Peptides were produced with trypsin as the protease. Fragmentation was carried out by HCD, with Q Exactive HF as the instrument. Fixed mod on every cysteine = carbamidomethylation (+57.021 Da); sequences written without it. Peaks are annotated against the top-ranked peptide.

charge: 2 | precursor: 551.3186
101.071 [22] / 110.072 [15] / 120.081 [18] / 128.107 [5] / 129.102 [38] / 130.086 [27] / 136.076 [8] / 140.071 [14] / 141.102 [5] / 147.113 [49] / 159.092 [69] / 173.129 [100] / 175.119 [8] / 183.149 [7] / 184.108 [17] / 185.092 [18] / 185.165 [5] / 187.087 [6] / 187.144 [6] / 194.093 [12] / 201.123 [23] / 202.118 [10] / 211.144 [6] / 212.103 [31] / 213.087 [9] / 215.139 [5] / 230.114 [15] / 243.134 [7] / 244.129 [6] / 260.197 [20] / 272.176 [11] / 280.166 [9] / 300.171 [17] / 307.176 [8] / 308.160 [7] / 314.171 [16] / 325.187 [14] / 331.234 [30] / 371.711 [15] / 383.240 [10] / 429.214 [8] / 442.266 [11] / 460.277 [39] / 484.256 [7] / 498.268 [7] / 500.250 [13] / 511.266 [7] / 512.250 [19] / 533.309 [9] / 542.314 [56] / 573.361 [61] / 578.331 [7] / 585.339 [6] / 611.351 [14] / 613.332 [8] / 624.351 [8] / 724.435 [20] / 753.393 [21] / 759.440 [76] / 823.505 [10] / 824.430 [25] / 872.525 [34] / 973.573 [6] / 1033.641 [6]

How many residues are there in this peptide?
Peptide length = 9 residues.

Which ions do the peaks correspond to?
147.11 y1 +K
260.20 y2 +L
331.23 y3 +A
460.28 y4 +E
573.36 y5 +L
759.44 y6 +W
872.53 y7 +I
973.57 y8 +T
230.11 b2 +QT
129.10 y1-H2O
130.09 y1-NH3
442.27 y4-H2O
371.71 y6-NH3 2+
212.10 b2-H2O
213.09 b2-NH3
325.19 b3-H2O
511.27 b4-H2O
512.25 b4-NH3
624.35 b5-H2O
753.39 b6-H2O
824.43 b7-H2O
101.07 a1
202.12 a2
542.31 precursor-H2O 2+
187.14 int(TI-CO)
215.14 int(TI)
243.13 int(LE)
272.18 int(IW-CO)
300.17 int(IW)
314.17 int(LEA)
429.21 int(WLE)
500.25 int(WLEA)
159.09 immonium W

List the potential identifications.
QTIWLEALK
Conf.: almost certain, 99%

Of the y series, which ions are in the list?
y1, y2, y3, y4, y5, y6, y7 and y8.

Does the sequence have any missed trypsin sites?
Zero.